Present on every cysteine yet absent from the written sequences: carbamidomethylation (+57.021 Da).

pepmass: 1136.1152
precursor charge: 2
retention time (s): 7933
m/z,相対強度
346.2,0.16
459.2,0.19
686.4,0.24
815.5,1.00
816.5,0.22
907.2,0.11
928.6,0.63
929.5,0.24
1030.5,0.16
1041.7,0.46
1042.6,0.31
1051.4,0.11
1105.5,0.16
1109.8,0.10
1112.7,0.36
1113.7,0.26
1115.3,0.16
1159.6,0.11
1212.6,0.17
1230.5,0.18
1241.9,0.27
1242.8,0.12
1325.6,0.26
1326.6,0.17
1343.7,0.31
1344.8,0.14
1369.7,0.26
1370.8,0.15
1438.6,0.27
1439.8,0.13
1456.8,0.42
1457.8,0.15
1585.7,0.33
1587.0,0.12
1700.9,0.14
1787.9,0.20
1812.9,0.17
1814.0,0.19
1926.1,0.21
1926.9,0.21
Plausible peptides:
* AVLSLSDSEQEALIEQVIAQK, probability 0.90
Mods: none
Precursor error: +6.7 ppm
Explained intensity: 86%
Backbone bonds with an ion: 10 of 20
From protein: Chromosome partioning ParB family protein (NWMN_2609, A0A0H3KJC5)
Position in protein: 188-208
Assigned peaks:
y3 346.2
y4 459.2
y7 815.5
y8 928.6
y9 1041.7
y10 1112.7
y11 1241.9
y12 1369.7
y15 1700.9
y16 1787.9
b10 1030.5
b11 1159.6
b12 1230.5
b13 1343.7
b14 1456.8
b17 1812.9
b18 1926.1
b12-H2O 1212.6
b13-H2O 1325.6
y6 or b7 686.4
y14 or b15 1585.7
y7 13C 816.5
y8 13C 929.5
y9 13C 1042.6
y10 13C 1113.7
y11 13C 1242.8
b13 13C 1344.8
y12 13C 1370.8
b14 13C 1457.8
b17 13C 1814.0
b18 13C 1926.9

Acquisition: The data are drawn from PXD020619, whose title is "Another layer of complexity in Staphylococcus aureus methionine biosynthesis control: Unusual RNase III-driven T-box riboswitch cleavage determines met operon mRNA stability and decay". The sample under study is from Staphylococcus aureus subsp. aureus str. Newman. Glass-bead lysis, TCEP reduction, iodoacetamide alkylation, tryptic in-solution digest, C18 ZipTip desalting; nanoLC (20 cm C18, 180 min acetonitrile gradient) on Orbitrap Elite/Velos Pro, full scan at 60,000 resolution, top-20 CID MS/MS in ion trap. Sample conditions: strain: Newman; material: cells; medium: chemically defined medium without methionine; treatment: methionine addition after methionine deprivation; dose: 10 mM methionine; time: 240 min after methionine addition; method: Orbitrap Elite, label-free. Enzyme used for proteolysis: trypsin. Tandem mass spectra were obtained by CID. Expect fragment mass errors of up to 0.5 m/z.